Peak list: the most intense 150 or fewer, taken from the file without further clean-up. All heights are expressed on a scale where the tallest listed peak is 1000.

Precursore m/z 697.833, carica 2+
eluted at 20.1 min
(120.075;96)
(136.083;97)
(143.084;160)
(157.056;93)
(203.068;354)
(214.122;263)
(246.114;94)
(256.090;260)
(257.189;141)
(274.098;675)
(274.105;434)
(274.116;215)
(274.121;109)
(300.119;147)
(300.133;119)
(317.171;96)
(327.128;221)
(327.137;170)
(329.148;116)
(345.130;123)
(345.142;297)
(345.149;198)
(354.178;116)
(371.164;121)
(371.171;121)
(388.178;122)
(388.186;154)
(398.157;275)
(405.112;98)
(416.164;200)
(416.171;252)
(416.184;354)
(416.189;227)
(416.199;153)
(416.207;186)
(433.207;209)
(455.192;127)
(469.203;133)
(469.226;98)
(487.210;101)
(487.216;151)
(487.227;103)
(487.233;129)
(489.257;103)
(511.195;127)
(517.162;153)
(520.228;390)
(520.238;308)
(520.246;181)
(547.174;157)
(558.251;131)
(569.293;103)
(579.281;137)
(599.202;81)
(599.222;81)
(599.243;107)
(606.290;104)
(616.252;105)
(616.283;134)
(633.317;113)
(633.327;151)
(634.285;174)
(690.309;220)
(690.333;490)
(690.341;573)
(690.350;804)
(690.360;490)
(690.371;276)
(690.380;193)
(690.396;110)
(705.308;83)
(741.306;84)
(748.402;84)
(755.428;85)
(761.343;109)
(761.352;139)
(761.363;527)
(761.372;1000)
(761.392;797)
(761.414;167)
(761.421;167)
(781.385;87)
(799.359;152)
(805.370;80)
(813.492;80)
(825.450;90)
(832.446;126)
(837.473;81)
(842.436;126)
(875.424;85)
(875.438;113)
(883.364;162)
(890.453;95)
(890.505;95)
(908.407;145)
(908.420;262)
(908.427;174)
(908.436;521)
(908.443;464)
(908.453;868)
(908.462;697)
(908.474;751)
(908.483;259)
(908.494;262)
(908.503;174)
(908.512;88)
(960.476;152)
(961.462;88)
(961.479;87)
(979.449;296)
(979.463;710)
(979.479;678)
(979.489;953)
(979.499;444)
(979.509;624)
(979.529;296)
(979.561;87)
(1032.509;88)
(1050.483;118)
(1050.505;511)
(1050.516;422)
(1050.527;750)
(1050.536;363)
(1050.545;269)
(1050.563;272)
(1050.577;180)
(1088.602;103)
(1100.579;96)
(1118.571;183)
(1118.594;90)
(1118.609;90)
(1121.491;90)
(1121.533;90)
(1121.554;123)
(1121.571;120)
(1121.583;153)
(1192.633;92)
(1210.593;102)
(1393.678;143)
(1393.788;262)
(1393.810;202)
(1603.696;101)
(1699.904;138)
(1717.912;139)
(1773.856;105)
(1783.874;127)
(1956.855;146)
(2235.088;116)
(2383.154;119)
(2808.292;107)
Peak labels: 433.207 = y3, 520.238 = y4, 633.327 = y5, 690.341 = y6, 761.372 = y7, 908.443 = y8, 979.489 = y9, 1050.516 = y10, 1121.554 = y11, 1192.633 = y12, 203.068 = b2, 274.105 = b3, 345.142 = b4, 416.184 = b5, 487.216 = b6, 634.285 = b7, 705.308 = b8, 875.424 = b10, 1118.571 = b12, 890.453 = y8-H2O, 961.462 = y9-H2O, 1032.509 = y10-H2O, 256.090 = b3-H2O, 327.128 = b4-H2O, 398.157 = b5-H2O, 469.203 = b6-H2O, 616.283 = b7-H2O, 1100.579 = b12-H2O, 246.114 = a3, 388.186 = a5, 606.290 = a7, 214.122 = int(AAA), 329.148 = int(DAAA)
Candidate peptides:
* SDAAAAFAGLSREE: 99%
PTMs: none
Elemental formula: C58H91N17O23
Theoretical neutral mass: 1393.6474 Da
Organism: Homo sapiens
Neutral mass: 1393.651 Da

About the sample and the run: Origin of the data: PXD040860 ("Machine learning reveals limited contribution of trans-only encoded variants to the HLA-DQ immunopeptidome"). Taxonomy: Homo sapiens. Sample conditions: run type: fraction series; strain: IHW09075; material: HLA-homozygous B lymphoblastoid cells; medium: RPMI with 15% fetal bovine serum and sodium pyruvate; extract: HLA-DQ-bound peptides (SPVL3 antibody affinity eluate); fraction: RP-HPLC fraction 21. Protease digestion: not performed. Acquired on TripleTOF 5600.